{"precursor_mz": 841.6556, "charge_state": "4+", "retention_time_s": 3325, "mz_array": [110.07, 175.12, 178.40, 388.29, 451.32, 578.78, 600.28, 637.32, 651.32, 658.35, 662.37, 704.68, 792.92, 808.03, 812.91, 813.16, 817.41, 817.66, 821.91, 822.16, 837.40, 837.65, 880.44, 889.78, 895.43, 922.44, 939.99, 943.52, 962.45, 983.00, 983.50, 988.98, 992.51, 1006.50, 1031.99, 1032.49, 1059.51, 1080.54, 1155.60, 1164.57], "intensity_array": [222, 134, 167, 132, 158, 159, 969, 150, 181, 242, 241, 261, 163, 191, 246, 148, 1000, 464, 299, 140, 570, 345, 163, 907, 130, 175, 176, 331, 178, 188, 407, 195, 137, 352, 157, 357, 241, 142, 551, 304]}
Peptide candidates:
  (tmtpro)-LEDTAGDTGHSSLEAPRS(ph)PDTLAPVASER: 70%
  (tmtpro)-LEDTAGDTGHSS(ph)LEAPRSPDTLAPVASER: 10%
  (tmtpro)-LEDTAGDTGHS(ph)SLEAPRSPDTLAPVASER: 10%
Localization is not certain.
Measured neutral mass: 3362.593 Da
Annotation for the leading candidate: 837.40 precursor-NH3++++ | 1155.60 y11 | 983.50 y19-H3PO4++ isotope | 1032.49 y19++ isotope | 1006.50 b7 | 837.65 precursor-NH3++++ isotope | 943.52 y9 | 1164.57 b9 | 658.35 y6 | 662.37 b3 | 110.07 immonium H | 983.00 y19-H3PO4++ | 651.32 b10++ | 1031.99 y19++ | 175.12 y1

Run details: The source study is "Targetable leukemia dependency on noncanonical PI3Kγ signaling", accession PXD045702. Organism(s): Homo sapiens. Sample conditions: extract: phosphopeptide enrichment (Fe-NTA). Protease: trypsin. Fragment spectra were generated by HCD and measured on Orbitrap Fusion Lumos.